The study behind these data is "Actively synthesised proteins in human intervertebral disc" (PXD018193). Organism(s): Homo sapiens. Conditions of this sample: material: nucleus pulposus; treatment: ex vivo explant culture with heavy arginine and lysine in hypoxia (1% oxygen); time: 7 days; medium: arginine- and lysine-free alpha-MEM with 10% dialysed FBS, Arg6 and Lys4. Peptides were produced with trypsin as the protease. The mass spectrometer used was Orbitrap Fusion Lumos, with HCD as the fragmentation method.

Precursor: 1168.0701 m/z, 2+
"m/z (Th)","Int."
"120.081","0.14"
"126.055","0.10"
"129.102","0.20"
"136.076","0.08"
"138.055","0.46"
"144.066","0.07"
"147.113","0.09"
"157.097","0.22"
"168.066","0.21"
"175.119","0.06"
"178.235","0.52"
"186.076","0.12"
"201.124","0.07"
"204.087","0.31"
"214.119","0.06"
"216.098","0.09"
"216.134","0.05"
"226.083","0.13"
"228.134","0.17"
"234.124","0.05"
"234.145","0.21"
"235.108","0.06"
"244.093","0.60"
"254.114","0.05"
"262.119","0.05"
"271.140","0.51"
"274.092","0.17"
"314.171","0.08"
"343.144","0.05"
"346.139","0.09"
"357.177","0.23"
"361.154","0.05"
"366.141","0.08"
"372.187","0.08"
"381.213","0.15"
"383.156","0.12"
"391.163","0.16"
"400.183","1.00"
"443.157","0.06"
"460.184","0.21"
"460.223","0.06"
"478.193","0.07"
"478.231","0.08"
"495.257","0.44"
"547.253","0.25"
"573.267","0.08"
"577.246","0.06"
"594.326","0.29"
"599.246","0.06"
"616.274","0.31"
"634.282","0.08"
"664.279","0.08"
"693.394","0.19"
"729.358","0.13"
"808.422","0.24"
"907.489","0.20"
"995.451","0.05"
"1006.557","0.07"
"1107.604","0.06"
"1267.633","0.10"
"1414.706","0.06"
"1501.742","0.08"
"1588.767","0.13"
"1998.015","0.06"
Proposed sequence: (carb)-INEFSISSFC(cam)TVVDVVNFSK
Confidence: very likely, 85%
Lower-ranked matches: another sequence or form, long shot, 15%
Chemical formula: C104H159N25O34S | Error: +2.3 ppm | Intensity explained: 68% | Bonds covered: 19 of 19 | Protein match: Fibromodulin (FMOD, Q06828) | Taxon: Homo sapiens | Observed mass: 2334.126 Da
Fragment assignments: 120.081: F immonium, 129.102: a1+, 147.113: y1+, 157.097: b1+, 201.124: int(SI), 214.119: int(VN), 216.098: int(NE-CO), 216.134: y2-H2O+, 226.083: int(NE-H2O), 234.124: int(NF-CO), 234.145: y2+, 235.108: int(FS), 244.093: int(NE), 254.114: b2-NH3+, 262.119: int(NF), 271.140: b2+, 314.171: int(VVD), 343.144: int(C(cam)TV-H2O), 361.154: int(C(cam)TV), 372.187: a3+, 381.213: y3+, 383.156: b3-NH3+, 391.163: int(NEF), 400.183: b3+, 460.223: int(C(cam)TVV), 478.193: int(NEFS), 478.231: y4-NH3+, 495.257: y4+, 547.253: b4+, 594.326: y5+, 616.274: b5-H2O+, 634.282: b5+, 693.394: y6+, 729.358: b6-H2O+, 808.422: y7+, 907.489: y8+, 1006.557: y9+, 1107.604: y10+, 1267.633: y11+, 1414.706: y12+, 1501.742: y13+, 1588.767: y14+